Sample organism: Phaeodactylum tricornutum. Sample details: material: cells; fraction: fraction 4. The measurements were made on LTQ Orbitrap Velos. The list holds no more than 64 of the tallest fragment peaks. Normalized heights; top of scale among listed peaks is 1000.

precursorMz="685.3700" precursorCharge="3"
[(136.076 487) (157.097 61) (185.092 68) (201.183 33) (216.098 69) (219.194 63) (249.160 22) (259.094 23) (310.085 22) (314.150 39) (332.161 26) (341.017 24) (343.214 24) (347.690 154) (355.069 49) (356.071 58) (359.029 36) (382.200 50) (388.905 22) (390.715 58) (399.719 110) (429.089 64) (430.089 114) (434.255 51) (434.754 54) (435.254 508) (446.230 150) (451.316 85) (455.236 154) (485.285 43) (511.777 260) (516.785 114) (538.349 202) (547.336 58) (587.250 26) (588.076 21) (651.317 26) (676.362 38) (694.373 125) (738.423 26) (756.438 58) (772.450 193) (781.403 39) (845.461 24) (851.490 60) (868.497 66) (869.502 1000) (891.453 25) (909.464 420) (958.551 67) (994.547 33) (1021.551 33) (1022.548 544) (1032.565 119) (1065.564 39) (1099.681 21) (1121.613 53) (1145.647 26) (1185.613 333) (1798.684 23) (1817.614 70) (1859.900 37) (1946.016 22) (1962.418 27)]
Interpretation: (+304.21)-ELM(+15.99)SQLYPSFSK(+304.21)
Confidence: confident
Modifications: an iTRAQ 8-plex tag on the N-terminus, oxidation on M3 and an iTRAQ 8-plex tag on K12
Error: -6.5 ppm
Intensity explained: 70%
Backbone bonds with an ion: 11 of 11
Order taken from the database: none
Fragment assignments: 136.076 [imm Y]; 157.097 [int PS-CO]; 185.092 [int PS]; 216.098 [int SQ]; 314.150 [int PSF-H2O]; 332.161 [int PSF]; 343.214 [y3^2]; 434.255 [b1]; 435.254 [y5^2]; 451.316 [y1]; 516.785 [y6^2]; 538.349 [y2]; 547.336 [b2]; 676.362 [b3-H2O]; 694.373 [b3]; 772.450 [y4]; 781.403 [b4]; 845.461 [b5-CH4SO]; 851.490 [y5-H2O]; 869.502 [y5]; 891.453 [b5-H2O]; 909.464 [b5]; 958.551 [b6-CH4SO]; 994.547 [a6]; 1022.548 [b6]; 1032.565 [y6]; 1121.613 [b7-CH4SO]; 1145.647 [y7]; 1185.613 [b7]